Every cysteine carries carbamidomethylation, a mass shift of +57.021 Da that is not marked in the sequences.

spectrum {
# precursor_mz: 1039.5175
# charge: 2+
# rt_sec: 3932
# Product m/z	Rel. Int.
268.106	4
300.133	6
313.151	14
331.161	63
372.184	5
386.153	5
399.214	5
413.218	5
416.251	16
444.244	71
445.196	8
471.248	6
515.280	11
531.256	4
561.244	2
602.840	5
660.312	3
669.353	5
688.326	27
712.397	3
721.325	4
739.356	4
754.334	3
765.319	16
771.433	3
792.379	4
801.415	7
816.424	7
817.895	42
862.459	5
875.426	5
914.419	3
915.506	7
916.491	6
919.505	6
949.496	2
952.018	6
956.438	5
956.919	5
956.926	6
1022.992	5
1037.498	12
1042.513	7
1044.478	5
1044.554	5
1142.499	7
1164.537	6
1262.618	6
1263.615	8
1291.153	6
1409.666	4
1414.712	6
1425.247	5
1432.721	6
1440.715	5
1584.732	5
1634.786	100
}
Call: TTQIPQFVIDAVDAETSDK (confidence 90%)
Modified residues: none
Formula: C90H144N22O34
Calculated monoisotopic mass: 2077.0215 Da
Matched intensity: 59%
Bond coverage: 6 of 18
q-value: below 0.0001
Residues whose order the peaks leave open: T1-Q3, P5-Q6, I9-V12, D13-K19
Fragment annotation:
765.319  y7
1262.618  y12
1409.666  y13
1634.786  y15
817.895  y15^2
331.161  b3
444.244  b4
669.353  b6
816.424  b7
915.506  b8
561.244  y5-H2O
313.151  b3-H2O
416.251  a4
1263.615  y12 iso1

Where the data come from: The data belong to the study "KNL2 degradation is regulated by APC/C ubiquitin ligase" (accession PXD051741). The sample was prepared from Arabidopsis thaliana. Conditions of this sample: extract: IgG bead affinity purification, in-gel tryptic digest. Enzyme: trypsin. The measurements were made on maXis.